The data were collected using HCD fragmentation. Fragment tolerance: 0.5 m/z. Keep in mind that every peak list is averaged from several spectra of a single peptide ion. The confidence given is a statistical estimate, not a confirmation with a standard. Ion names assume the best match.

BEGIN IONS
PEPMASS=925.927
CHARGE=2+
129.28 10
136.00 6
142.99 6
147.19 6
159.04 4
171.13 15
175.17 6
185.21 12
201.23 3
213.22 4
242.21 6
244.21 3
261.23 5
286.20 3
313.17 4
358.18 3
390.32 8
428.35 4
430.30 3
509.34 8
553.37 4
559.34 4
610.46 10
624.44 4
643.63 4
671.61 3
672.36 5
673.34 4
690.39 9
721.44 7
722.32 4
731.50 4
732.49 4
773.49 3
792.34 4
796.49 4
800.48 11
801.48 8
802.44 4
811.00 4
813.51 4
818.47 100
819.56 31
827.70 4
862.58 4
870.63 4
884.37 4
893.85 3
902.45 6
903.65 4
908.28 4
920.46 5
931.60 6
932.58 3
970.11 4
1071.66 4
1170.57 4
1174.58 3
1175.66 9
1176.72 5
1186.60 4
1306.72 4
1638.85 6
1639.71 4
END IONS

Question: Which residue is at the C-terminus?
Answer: Lysine, K.

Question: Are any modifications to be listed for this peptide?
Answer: No modifications to list.

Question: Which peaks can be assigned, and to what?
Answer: y1+ +K at 147.19, y2+ +N at 261.23, y4+ +TF at 509.34, y5+ +D at 624.44, y6+ +P at 721.44, y7+ +P at 818.47, y8+ +I at 931.60, y10+ +DE at 1175.66, y11+ +M at 1306.72, b2+ +VA at 171.13, b3+ +A at 242.21, b5+ +ST at 430.30, b9+ at 920.46, y1-H2O+ at 129.28, y2-NH3+ at 244.21, y3-H2O+ at 390.32, y7-H2O+ at 800.48, b8-H2O+ at 773.49, b9-H2O+ at 902.45, y6+ iso1 at 722.32, y7+ iso1 at 819.56, b9-H2O+ iso1 at 903.65, y8+ iso1 at 932.58, y10+ iso1 at 1176.72

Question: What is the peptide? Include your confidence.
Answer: VAASTDMDEIPPDTFNK
Estimated confidence: very high, 99%